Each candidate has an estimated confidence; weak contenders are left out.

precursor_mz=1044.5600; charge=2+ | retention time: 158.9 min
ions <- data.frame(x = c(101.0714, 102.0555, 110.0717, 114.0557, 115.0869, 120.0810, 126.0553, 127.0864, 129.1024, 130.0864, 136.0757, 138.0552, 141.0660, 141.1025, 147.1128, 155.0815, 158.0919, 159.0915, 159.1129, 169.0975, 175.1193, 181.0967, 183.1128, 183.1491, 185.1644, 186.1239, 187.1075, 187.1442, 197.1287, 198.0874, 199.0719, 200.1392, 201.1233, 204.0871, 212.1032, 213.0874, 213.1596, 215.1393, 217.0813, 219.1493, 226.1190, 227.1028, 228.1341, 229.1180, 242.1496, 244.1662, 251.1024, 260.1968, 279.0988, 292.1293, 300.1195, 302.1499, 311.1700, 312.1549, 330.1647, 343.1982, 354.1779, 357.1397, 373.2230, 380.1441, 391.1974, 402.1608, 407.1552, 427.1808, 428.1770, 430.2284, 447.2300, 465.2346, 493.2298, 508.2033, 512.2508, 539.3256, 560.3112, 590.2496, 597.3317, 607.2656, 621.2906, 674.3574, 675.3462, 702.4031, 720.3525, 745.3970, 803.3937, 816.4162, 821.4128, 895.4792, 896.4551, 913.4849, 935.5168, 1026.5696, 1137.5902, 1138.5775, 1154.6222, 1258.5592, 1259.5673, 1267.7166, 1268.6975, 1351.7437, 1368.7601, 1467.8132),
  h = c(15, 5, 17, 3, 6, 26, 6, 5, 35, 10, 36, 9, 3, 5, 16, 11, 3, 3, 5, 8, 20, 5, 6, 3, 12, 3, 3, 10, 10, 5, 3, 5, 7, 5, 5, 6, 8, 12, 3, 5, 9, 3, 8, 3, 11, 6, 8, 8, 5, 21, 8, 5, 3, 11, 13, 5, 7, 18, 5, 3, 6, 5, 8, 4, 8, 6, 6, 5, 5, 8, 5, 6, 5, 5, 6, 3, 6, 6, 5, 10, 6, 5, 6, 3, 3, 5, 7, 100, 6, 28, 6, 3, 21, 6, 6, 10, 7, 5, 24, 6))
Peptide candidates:
1. LTDYQVTLQIPAANLSANR: 99%
Modified residues: none
Molecular formula: C91H150N26O30
Monoisotopic mass: 2087.1011 Da
Intensity explained: 58%
Bonds covered: 15 of 18
Observed mass: 2087.105 Da
Assignments: 913.4849 y9+, 136.0757 imm Y, 1026.5696 y10+, 1368.7601 y13+, 1154.6222 y11+, 292.1293 internal YQ, 175.1193 y1+, 101.0714 imm Q, 330.1647 b3+, 215.1393 b2+, 312.1549 b3-H2O+, 242.1496 internal LQ, 1267.7166 y12+, 187.1442 a2+, 197.1287 b2-H2O+, 228.1341 internal QV, 251.1024 internal DY-CO, 169.0975 internal PA, 508.2033 internal TDYQ, 407.1552 internal DYQ, 201.1233 internal VT, 354.1779 internal PAAN, 896.4551 y9-NH3+, 803.3937 b7-H2O+, 674.3574 y6+, 1467.8132 y14+, 621.2906 b5+, 391.1974 internal YQV, 1137.5902 y11-NH3+, 447.2300 y4+, 720.3525 b6+, 183.1128 internal VT-H2O, 745.3970 y7+, 493.2298 b4+, 141.1025 internal PA-CO, 560.3112 y5+, 465.2346 a4+, 200.1392 internal QV-CO, 279.0988 internal DY, 895.4792 y9-H2O+, 343.1982 internal TLQ, 1351.7437 y13-NH3+, 380.1441 internal TDY, 217.0813 internal TD, 821.4128 b7+, 199.0719 internal TD-H2O, 158.0919 y1-NH3+, 816.4162 y8+

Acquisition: Sample source (organism): Homo sapiens. Cultured ZR-75-1 cells fractionated into cytoplasmic fraction, proteins digested with trypsin, label-free LC-MS/MS on a Q Exactive; duplicate injections per sample. Sample conditions: strain: ZR-75-1; material: cultured breast cancer cells; health: breast carcinoma cell line; method: label-free LC-MS/MS, Q Exactive. Cleavage enzyme: trypsin. Precursor fragmentation: HCD.